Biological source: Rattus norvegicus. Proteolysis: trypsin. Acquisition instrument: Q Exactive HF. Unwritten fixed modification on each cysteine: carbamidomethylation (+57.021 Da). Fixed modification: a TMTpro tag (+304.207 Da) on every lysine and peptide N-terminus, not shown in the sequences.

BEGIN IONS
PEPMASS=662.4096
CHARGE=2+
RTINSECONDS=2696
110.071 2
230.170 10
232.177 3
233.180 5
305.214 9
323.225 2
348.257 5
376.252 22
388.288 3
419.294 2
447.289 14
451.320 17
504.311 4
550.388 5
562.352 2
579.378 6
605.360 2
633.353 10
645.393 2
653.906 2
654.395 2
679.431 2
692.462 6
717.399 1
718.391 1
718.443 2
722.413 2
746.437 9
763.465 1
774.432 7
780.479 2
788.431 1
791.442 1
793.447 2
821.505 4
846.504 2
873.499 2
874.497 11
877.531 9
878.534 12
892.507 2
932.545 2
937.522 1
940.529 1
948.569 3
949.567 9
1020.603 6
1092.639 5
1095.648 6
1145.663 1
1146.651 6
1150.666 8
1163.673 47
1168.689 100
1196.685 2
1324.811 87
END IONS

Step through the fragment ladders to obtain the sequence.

The 2+ precursor at m/z 662.4096 corresponds to a neutral mass of 1322.805 Da.

y series read C-terminus first; origin at water plus a proton (19.018):
y1 451.320: +432.302 = K(+304.21)
y2 550.388: +99.068 = V
y3 679.431: +129.043 = E
y4 780.479: +101.048 = T
y5 877.531: +97.052 = P
y6 948.569: +71.038 = A
From the end of the y ladder to the whole peptide (MH+): 375.24 = A with the terminal +304.21

With a proton (1.007) as the starting point, the b ladder from the N-terminus reads:
b1 376.252: +375.245 = A with the terminal +304.21
b2 447.289: +71.037 = A
b4 645.393: +198.104 = a gap, perhaps P + T
b5 774.432: +129.039 = E
b6 873.499: +99.067 = V
Remaining mass between the last b ion and MH+ - H2O: 432.30 = K(+304.21)

Peptide matched to the spectrum: AAPTEVK, computed mass 1322.805 Da.

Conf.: 0.99
Fragment annotation:
m/z 451.32: y1
m/z 550.39: y2
m/z 679.43: y3
m/z 780.48: y4
m/z 877.53: y5
m/z 948.57: y6
m/z 376.25: b1
m/z 447.29: b2
m/z 645.39: b4
m/z 774.43: b5
m/z 873.50: b6
m/z 348.26: a1
m/z 419.29: a2
m/z 746.44: a5
m/z 305.21: tag ion